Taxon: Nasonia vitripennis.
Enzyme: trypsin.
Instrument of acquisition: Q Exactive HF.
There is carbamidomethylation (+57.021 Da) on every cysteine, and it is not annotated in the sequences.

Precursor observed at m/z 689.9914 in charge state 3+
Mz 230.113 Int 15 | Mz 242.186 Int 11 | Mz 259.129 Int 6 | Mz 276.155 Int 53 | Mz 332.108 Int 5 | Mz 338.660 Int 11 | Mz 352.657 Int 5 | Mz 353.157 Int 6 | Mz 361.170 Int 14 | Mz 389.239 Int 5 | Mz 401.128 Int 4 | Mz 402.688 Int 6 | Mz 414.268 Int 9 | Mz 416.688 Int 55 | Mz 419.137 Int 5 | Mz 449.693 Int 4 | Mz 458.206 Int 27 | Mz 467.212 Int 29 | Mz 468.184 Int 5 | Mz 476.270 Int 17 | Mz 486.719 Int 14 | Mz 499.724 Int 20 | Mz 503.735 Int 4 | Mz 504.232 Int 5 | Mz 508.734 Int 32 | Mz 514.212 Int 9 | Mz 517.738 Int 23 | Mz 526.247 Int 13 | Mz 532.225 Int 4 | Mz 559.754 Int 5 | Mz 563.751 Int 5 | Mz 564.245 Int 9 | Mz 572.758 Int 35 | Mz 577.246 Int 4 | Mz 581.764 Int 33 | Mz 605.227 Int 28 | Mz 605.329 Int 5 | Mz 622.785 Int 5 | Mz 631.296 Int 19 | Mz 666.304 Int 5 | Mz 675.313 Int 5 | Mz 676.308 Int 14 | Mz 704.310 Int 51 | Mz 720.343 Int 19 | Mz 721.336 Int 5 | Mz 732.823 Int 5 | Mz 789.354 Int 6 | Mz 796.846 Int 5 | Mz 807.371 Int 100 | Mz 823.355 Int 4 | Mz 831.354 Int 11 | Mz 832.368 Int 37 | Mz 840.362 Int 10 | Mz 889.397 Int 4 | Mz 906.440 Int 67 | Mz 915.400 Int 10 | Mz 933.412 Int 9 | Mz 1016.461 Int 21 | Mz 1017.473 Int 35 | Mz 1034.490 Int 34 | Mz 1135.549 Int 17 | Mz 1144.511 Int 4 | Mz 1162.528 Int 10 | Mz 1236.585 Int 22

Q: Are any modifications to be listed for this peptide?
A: No modification to report.

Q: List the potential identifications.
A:
* GSAHDHVQTTQVSDESLKE (0.99)

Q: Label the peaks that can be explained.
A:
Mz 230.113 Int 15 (int(QT)) | Mz 242.186 Int 11 (int(LK)) | Mz 259.129 Int 6 (y2-NH3) | Mz 276.155 Int 53 (y2) | Mz 332.108 Int 5 (int(SDE)) | Mz 338.660 Int 11 (?) | Mz 352.657 Int 5 (b7++) | Mz 353.157 Int 6 (b4) | Mz 361.170 Int 14 (?) | Mz 389.239 Int 5 (y3) | Mz 401.128 Int 4 (?) | Mz 402.688 Int 6 (?) | Mz 414.268 Int 9 (?) | Mz 416.688 Int 55 (b8++) | Mz 419.137 Int 5 (int(SDES)) | Mz 449.693 Int 4 (?) | Mz 458.206 Int 27 (b9-H2O++) | Mz 467.212 Int 29 (b9++) | Mz 468.184 Int 5 (b5) | Mz 476.270 Int 17 (y4) | Mz 486.719 Int 14 (?) | Mz 499.724 Int 20 (?) | Mz 503.735 Int 4 (?) | Mz 504.232 Int 5 (?) | Mz 508.734 Int 32 (b10-H2O++) | Mz 514.212 Int 9 (?) | Mz 517.738 Int 23 (b10++) | Mz 526.247 Int 13 (?) | Mz 532.225 Int 4 (?) | Mz 559.754 Int 5 (y10-NH3++) | Mz 563.751 Int 5 (?) | Mz 564.245 Int 9 (?) | Mz 572.758 Int 35 (b11-H2O++) | Mz 577.246 Int 4 (?) | Mz 581.764 Int 33 (b11++) | Mz 605.227 Int 28 (?) | Mz 605.329 Int 5 (?) | Mz 622.785 Int 5 (b12-NH3++) | Mz 631.296 Int 19 (b12++) | Mz 666.304 Int 5 (b13-NH3++) | Mz 675.313 Int 5 (?) | Mz 676.308 Int 14 (?) | Mz 704.310 Int 51 (b7) | Mz 720.343 Int 19 (y6) | Mz 721.336 Int 5 (?) | Mz 732.823 Int 5 (?) | Mz 789.354 Int 6 (y7-H2O) | Mz 796.846 Int 5 (b15++) | Mz 807.371 Int 100 (y7) | Mz 823.355 Int 4 (?) | Mz 831.354 Int 11 (b16-H2O++) | Mz 832.368 Int 37 (b8) | Mz 840.362 Int 10 (b16++) | Mz 889.397 Int 4 (?) | Mz 906.440 Int 67 (y8) | Mz 915.400 Int 10 (b9-H2O) | Mz 933.412 Int 9 (b9) | Mz 1016.461 Int 21 (b10-H2O) | Mz 1017.473 Int 35 (y9-NH3) | Mz 1034.490 Int 34 (y9) | Mz 1135.549 Int 17 (y10) | Mz 1144.511 Int 4 (b11-H2O) | Mz 1162.528 Int 10 (b11) | Mz 1236.585 Int 22 (y11)

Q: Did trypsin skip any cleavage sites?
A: The enzyme failed to cut after K18, giving a count of 1.